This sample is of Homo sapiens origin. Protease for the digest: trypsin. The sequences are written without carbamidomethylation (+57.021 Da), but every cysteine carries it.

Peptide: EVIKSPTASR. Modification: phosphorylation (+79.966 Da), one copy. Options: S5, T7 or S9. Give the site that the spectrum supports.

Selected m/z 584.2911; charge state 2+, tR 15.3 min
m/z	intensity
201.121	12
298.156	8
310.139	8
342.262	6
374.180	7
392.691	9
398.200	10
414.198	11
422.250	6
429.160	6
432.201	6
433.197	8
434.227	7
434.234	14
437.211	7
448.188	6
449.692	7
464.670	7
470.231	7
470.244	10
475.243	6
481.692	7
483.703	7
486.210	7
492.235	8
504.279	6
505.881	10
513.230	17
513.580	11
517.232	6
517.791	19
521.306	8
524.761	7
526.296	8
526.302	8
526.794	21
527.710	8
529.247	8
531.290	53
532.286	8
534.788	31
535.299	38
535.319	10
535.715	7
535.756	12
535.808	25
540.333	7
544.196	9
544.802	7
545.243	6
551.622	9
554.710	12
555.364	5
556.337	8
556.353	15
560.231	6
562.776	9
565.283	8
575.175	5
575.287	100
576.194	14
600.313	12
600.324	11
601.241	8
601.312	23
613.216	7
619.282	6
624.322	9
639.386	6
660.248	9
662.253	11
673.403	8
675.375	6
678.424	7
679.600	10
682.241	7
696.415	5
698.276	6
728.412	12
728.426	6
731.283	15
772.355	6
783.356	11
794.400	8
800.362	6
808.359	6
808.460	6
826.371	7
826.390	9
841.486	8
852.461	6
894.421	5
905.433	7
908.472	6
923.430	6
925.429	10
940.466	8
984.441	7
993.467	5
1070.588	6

The modification is on S5: EVIKS[Phospho]PTASR. The assignment to S5 agrees with y(4) at 434.234 and y(5) at 531.290, while the assignment to T7 does not. Evidence: y(4) at 434.234 and y(5) at 531.290. Fits S5. Does not fit S9.

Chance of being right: 0.99
What each peak is: 575.29 -> prec-H2O 2+, 531.29 -> y(5), 535.30 -> prec-H3PO4 2+, 434.23 -> y(4), 201.12 -> a(2), 600.31 -> y(6)-H3PO4, 728.41 -> y(7)-H3PO4, 826.39 -> y(7), 841.49 -> y(8)-H3PO4, 470.23 -> y(8) 2+, 808.36 -> y(7)-H2O, 619.28 -> b(5)-H2O, 698.28 -> y(6), 808.46 -> b(8)-H3PO4, 993.47 -> b(9)